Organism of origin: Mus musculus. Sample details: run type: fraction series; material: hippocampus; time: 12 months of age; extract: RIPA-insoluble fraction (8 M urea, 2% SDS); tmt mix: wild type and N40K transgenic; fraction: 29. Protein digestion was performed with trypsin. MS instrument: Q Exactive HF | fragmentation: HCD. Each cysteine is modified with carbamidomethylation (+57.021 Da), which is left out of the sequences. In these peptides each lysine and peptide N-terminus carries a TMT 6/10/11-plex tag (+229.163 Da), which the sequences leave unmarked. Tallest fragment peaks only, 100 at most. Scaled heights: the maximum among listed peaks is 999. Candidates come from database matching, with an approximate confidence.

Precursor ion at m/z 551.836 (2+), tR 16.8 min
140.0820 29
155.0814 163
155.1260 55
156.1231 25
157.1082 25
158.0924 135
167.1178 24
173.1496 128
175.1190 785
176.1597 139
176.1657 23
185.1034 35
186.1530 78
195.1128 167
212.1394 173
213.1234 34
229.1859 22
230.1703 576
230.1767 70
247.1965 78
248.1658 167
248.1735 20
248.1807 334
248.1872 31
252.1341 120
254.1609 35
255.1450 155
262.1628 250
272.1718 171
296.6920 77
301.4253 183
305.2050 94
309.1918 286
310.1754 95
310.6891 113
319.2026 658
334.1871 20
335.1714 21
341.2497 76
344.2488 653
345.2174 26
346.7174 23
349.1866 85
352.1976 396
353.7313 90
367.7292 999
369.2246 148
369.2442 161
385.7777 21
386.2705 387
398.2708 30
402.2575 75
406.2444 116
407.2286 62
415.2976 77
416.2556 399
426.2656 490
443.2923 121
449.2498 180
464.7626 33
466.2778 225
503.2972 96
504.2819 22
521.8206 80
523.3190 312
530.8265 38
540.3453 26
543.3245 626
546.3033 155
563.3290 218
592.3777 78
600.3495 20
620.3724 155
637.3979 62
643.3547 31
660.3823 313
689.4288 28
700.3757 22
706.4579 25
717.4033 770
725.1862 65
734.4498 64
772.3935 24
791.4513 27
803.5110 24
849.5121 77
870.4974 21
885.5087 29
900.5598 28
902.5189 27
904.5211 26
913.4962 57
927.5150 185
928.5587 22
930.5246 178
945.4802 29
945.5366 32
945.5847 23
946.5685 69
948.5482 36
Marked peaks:
* 175.1190 = y(1) +R
* 272.1718 = y(2) +P
* 369.2246 = y(3) +P
* 466.2778 = y(4) +P
* 563.3290 = y(5) +P
* 660.3823 = y(6) +P
* 717.4033 = y(7) +G
* 386.2705 = b(1) +R
* 443.2923 = b(2) +G
* 540.3453 = b(3) +P
* 637.3979 = b(4) +P
* 319.2026 = b(4)++
* 734.4498 = b(5) +P
* 367.7292 = b(5)++
* 416.2556 = b(6)++ +P
* 928.5587 = b(7) +P
* 157.1082 = y(1)-H2O
* 158.0924 = y(1)-NH3
* 254.1609 = y(2)-H2O
* 255.1450 = y(2)-NH3
* 352.1976 = y(3)-NH3
* 449.2498 = y(4)-NH3
* 546.3033 = y(5)-NH3
* 643.3547 = y(6)-NH3
* 700.3757 = y(7)-NH3
* 426.2656 = b(2)-NH3
* 523.3190 = b(3)-NH3
* 620.3724 = b(4)-NH3
* 310.6891 = b(4)-NH3++
* 415.2976 = a(2)
* 706.4579 = a(5)
* 900.5598 = a(7)
* 543.3245 = precursor-NH3++
* 155.0814 = GP internal
* 167.1178 = PP-CO internal
* 195.1128 = PP internal
* 252.1341 = GPP internal
* 349.1866 = GPPP internal
* 230.1703 = whole tag
Interpretation: RGPPPPPR
Confidence: 0.99
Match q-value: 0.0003
Observed mass: 1101.657 Da
Residues the ladder does not order: none